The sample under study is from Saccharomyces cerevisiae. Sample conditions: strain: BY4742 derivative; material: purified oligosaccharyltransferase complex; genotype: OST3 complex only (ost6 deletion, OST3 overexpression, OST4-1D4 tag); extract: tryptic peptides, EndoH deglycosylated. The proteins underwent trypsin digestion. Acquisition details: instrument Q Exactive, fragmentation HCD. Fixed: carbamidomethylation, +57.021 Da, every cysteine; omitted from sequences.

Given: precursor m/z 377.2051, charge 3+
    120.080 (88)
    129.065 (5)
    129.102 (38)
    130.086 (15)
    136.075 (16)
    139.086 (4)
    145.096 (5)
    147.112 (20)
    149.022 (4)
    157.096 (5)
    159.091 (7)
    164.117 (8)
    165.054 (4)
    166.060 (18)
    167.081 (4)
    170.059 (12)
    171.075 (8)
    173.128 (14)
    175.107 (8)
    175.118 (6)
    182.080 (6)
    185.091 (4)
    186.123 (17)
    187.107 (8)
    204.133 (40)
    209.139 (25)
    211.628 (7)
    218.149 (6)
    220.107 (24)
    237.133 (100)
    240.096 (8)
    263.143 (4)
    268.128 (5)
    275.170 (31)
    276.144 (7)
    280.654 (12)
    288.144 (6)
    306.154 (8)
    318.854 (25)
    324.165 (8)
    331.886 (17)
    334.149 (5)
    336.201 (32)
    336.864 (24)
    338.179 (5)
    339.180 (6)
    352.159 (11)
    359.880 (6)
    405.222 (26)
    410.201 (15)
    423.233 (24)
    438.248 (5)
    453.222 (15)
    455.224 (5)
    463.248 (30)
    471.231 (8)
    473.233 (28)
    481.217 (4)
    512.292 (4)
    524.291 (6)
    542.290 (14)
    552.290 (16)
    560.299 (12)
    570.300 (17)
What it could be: {"VHVSFPSTAGK": "firm"}
Modified residues: none; Elemental formula: C51H80N14O15; Monoisotopic mass: 1128.5928 Da; Protein match: Dolichyl-diphosphooligosaccharide--protein glycosyltransferase subunit SWP1 (SWP1, Q02795); Protein's organism: Saccharomyces cerevisiae; Observed mass: 1128.593 Da; Stretches of unproven order: V1-H2, S7-T8
Peak identities: immonium F 120.080, internal-AG 129.065, y_1-H2O 129.102, y_1-NH3 130.086, y_1 147.112, internal-PS-CO 157.096, internal-PS-H2O 167.081, internal-PS 185.091, y_2-H2O 186.123, y_2-NH3 187.107, y_2 204.133, a_2 209.139, b_2 237.133, y_3 275.170, y_6++ 280.654, internal-HVS-H2O 306.154, internal-HVS 324.165, b_3 336.201, b_4-H2O 405.222, b_4 423.233, y_5 463.248, internal-HVSF 471.231, y_6-H2O 542.290, b_5-H2O 552.290, y_6 560.299, b_5 570.300